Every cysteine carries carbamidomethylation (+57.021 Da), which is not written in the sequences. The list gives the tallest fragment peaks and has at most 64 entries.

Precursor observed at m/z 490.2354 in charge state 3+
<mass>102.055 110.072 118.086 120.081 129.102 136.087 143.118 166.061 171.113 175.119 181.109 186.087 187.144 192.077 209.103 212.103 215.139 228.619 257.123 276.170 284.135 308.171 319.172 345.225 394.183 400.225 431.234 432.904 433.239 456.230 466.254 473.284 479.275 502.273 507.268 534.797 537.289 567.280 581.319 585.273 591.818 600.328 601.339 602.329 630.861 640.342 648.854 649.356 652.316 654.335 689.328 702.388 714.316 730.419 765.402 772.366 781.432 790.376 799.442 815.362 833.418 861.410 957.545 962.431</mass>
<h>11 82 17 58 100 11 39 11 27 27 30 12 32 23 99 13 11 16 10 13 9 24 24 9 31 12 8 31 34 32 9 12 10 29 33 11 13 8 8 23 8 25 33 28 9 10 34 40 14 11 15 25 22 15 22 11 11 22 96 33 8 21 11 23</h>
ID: HANALFTEEHGSR (confident, 99%)
PTMs: none; Calculated mass: 1467.6855 Da; Share of listed intensity explained: 37%; Bond coverage: 9 of 12; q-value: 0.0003; Protein's organism: Homo sapiens; Precursor neutral mass: 1467.684 Da
Explained peaks: y1 at 175.119, y3 at 319.172, y4 at 456.230, y4 2+ at 228.619, y5 at 585.273, y6 at 714.316, y7 at 815.362, y8 at 962.431, b2 at 209.103, b4 at 394.183, b5 at 507.268, b6 at 654.335, y5-H2O 2+ at 284.135, a2 at 181.109, a5 at 479.275, int ANA at 257.123, imm E at 102.055, imm H at 110.072, imm F at 120.081

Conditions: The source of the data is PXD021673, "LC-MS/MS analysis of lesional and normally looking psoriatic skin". Biological source: Homo sapiens. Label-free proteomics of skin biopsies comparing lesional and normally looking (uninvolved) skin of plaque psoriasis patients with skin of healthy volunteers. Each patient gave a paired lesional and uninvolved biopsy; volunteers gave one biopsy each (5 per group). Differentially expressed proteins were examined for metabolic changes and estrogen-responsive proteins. The sample: material: healthy skin; clinical group: healthy volunteer. The sample was digested using trypsin. Fragment spectra were generated by HCD and measured on Q Exactive.